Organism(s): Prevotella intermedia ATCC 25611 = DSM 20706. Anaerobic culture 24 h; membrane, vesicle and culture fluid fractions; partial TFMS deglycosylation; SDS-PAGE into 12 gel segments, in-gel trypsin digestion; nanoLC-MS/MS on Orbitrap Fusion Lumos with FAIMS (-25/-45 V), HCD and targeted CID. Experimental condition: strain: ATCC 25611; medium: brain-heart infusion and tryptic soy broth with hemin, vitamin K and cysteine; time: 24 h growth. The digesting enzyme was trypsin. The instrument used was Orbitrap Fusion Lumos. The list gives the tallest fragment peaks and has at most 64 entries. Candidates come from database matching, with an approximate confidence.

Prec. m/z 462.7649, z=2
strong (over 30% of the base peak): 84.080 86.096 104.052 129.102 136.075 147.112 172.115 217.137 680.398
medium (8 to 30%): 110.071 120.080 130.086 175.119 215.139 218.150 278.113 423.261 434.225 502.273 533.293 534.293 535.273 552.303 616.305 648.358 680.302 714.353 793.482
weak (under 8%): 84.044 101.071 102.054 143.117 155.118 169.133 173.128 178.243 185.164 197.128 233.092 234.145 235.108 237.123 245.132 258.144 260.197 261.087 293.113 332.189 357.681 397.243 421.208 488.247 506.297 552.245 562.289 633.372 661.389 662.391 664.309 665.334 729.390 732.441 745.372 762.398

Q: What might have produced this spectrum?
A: MIKEYIK
Match confidence: high

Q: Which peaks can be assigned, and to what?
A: a2 at 217.137, y1-H2O at 129.102, imm. Y at 136.075, imm. L/I at 86.096, imm. M at 104.052, y5 at 680.398, y1 at 147.112, imm. K-NH3 at 84.080, y1-NH3 at 130.086, y6 at 793.482, y4-H2O at 534.293, y4 at 552.303, y4-NH3 at 535.273, y3 at 423.261, b4 at 502.273, b2 at 245.132, internal KEY at 421.208, internal KE at 258.144, internal EY at 293.113, y5-H2O at 662.391, y2 at 260.197, b5 at 665.334, imm. E-H2O at 84.044, y5-NH3²⁺ at 332.189, imm. E at 102.054, y6²⁺ at 397.243